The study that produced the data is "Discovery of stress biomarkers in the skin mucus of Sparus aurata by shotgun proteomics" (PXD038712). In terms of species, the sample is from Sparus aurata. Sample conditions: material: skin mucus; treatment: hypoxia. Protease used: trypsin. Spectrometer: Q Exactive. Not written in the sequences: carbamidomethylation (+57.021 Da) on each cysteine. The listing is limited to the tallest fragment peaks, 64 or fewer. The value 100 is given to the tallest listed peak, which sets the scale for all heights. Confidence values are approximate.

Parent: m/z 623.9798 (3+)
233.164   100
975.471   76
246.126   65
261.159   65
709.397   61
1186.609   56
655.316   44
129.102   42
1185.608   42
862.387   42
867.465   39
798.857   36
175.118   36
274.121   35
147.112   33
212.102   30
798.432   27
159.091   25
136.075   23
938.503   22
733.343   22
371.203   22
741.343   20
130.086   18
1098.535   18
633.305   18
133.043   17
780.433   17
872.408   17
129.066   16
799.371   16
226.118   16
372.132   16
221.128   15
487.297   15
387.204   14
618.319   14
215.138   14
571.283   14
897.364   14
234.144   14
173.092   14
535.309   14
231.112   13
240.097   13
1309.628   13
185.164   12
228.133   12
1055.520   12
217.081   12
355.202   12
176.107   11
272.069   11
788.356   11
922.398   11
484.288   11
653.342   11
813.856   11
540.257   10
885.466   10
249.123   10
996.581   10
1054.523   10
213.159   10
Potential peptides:
- FLVSNPNCASAPQLHSK, confident
PTMs: only the fixed ones
Theoretical neutral mass: 1868.9203 Da
Error: -1.5 ppm
Intensity explained: 37%
Cleavages seen: 11 of 16
Termini: one end was not made by the enzyme
Order not fixed by the main ion series: F1-L2, V3-N5, P6-N7, P12-Q13
Peak annotations:
233.164	a2
261.159	b2
709.397	y6
655.316	y12²⁺
129.102	y1-H2O
867.465	y8
147.112	y1
938.503	y9
371.203	y3
130.086	y1-NH3
1098.535	y10
133.043	imm C(cam)
780.433	y7
372.132	internal-PNC
234.144	y2
1309.628	y12
355.202	y6²⁺
484.288	y4